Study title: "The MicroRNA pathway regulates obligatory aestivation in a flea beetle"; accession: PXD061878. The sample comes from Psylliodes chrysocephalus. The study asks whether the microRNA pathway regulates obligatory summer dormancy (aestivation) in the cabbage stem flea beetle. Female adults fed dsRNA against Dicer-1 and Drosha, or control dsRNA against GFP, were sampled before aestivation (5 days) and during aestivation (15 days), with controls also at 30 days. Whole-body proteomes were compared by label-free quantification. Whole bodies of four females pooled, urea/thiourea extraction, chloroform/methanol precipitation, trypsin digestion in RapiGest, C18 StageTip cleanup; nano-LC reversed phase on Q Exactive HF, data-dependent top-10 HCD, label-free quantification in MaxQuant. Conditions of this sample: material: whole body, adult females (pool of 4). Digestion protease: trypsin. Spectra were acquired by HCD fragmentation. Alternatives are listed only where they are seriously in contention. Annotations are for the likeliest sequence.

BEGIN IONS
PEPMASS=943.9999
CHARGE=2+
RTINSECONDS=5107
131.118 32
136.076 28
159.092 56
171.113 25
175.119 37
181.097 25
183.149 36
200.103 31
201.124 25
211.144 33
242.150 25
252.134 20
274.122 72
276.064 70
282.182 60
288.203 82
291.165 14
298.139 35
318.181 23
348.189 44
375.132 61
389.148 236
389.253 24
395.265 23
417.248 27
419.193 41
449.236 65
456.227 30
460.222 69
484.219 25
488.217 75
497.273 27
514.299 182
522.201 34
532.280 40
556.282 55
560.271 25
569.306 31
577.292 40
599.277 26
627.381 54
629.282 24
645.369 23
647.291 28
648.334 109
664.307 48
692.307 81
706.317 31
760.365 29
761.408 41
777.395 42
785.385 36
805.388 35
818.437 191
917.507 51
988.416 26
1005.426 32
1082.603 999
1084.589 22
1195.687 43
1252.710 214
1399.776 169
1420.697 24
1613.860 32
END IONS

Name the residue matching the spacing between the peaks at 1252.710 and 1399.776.
The spacing comes out at 147.066. That corresponds to phenylalanine (F), residue mass 147.068.

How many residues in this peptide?
Residues: 16.

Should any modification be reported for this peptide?
The answer is yes: carbamidomethylation on C2.

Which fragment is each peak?
175.119 = y1 | 288.203 = y2 | 417.248 = y3 | 514.299 = y4 | 627.381 = y5 | 1082.603 = y9 | 1195.687 = y10 | 1252.710 = y11 | 1399.776 = y12 | 1613.860 = y14 | 274.122 = b2 | 389.148 = b3 | 488.217 = b4 | 692.307 = b6 | 805.388 = b7 | 497.273 = y4-NH3 | 460.222 = a4 | 777.395 = a7 | 171.113 = int GI | 183.149 = int IP-CO | 211.144 = int IP | 276.064 = int C[+57.0215]D | 318.181 = int FGI | 375.132 = int C[+57.0215]DV | 419.193 = int DVFG | 456.227 = int IPMN | 522.201 = int C[+57.0215]DVF

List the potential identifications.
- LC[+57.0215]DVFGIPMNILPEIR (0.99)

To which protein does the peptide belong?
Probable glycerol kinase (PSYICH_LOCUS6250, A0A9P0CNG1), residues 375 to 390.

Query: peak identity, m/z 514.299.
The ion y4 accounts for m/z 514.299: the last 4 residues (PEIR), charge 1+.

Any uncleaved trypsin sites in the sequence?
No.

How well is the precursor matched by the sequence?
A theoretical m/z of 943.9970 puts the error at +3.1 ppm.